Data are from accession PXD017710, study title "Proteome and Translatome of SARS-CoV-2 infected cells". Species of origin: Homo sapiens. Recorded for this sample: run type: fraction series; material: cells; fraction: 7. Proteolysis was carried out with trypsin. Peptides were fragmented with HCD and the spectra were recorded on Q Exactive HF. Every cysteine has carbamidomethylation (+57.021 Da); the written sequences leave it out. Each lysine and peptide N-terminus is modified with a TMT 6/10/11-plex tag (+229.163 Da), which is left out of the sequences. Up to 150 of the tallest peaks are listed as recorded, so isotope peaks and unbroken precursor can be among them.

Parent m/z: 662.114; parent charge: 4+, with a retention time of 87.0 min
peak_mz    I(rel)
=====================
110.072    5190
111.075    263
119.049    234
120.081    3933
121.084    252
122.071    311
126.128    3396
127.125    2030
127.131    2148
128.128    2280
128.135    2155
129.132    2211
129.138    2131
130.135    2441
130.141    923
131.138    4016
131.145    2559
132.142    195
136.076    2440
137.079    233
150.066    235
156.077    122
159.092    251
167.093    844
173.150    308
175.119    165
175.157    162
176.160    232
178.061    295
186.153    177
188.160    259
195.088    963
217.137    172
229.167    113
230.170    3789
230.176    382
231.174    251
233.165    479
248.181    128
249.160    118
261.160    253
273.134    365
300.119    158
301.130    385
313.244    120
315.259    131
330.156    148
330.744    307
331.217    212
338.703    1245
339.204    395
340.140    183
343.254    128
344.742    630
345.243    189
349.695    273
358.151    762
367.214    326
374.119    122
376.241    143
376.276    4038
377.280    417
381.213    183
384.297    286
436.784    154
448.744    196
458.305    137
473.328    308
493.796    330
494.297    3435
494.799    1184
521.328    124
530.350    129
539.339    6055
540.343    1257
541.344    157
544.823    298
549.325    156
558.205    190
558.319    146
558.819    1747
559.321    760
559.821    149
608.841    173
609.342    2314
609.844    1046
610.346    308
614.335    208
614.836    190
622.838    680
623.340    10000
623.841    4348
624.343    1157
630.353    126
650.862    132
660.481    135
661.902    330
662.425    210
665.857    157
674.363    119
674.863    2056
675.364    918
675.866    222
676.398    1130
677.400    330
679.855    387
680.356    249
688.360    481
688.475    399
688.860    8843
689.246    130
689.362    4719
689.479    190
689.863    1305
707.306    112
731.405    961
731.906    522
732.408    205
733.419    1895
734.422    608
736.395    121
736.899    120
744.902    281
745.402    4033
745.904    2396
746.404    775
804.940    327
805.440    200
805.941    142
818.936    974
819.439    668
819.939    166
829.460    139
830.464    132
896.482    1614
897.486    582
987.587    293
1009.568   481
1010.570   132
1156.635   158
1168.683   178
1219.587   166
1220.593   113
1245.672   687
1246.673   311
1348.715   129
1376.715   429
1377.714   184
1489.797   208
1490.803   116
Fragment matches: imm(H) = 110.072 | imm(H) isotope = 111.075 | imm(F) = 120.081 | imm(F) isotope = 121.084 | tag reporter = 126.128 | tag reporter = 127.125 | tag reporter = 127.131 | tag reporter = 128.128 | tag reporter = 128.135 | tag reporter = 129.132 | tag reporter = 129.138 | tag reporter = 130.135 | tag reporter = 130.141 | tag reporter = 131.138 | tag reporter = 131.145 | tag reporter isotope = 132.142 | imm(Y) = 136.076 | imm(Y) isotope = 137.079 | GH-28 internal = 167.093 | GH internal = 195.088 | intact tag = 230.170 | intact tag isotope = 231.174 | LF-28 internal = 233.165 | LF internal = 261.160 | HY-28 internal = 273.134 | PSD internal = 300.119 | HY internal = 301.130 | b1 = 331.217 | y3(2+) = 338.703 | y3(2+) isotope = 339.204 | b2(2+) = 344.742 | b2(2+) isotope = 345.243 | YGH internal = 358.151 | y4(2+) = 367.214 | DEE internal = 374.119 | y1 = 376.276 | y1 isotope = 377.280 | b4(2+) = 436.784 | y5(2+) = 448.744 | b5(2+) = 494.297 | b5(2+) isotope = 494.799 | y2-18 = 521.328 | y2 = 539.339 | y2 isotope = 540.343 | y2 2nd isotope = 541.344 | PSDEE internal = 558.205 | b6(2+) = 558.819 | b6(2+) isotope = 559.321 | b6(2+) 2nd isotope = 559.821 | b7-18(2+) = 614.335 | b7-18(2+) isotope = 614.836 | b7(2+) = 623.340 | b7(2+) isotope = 623.841 | b7(2+) 2nd isotope = 624.343 | a2 = 660.481 | y3 = 676.398 | y3 isotope = 677.400 | b8-18(2+) = 679.855 | b8-18(2+) isotope = 680.356 | b2 = 688.475 | b8(2+) = 688.860 | PSDEEM internal = 689.246 | b8(2+) isotope = 689.362 | b8(2+) 2nd isotope = 689.863 | y4 = 733.419 | y4 isotope = 734.422 | b9-18(2+) = 736.395 | b9-18(2+) isotope = 736.899 | b9(2+) = 745.402 | b9(2+) isotope = 745.904 | b9(2+) 2nd isotope = 746.404 | b10(2+) = 818.936 | b10(2+) isotope = 819.439 | b10(2+) 2nd isotope = 819.939 | y5 = 896.482 | y5 isotope = 897.486 | b5 = 987.587 | y6 = 1009.568 | y6 isotope = 1010.570 | y7 = 1156.635 | b7 = 1245.672 | b7 isotope = 1246.673 | a8 = 1348.715 | b8 = 1376.715 | b8 isotope = 1377.714 | b9 = 1489.797 | b9 isotope = 1490.803
Candidate: TKPSDEEMLFIYGHYK
Match probability: 99%
Modifications: only the fixed ones
Elemental formula: C114[13C]12H192N23[15N]3O33S
Matched intensity: 86%
Bond coverage: 14 of 15
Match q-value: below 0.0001
Protein's organism: Homo sapiens
Precursor neutral mass: 2644.427 Da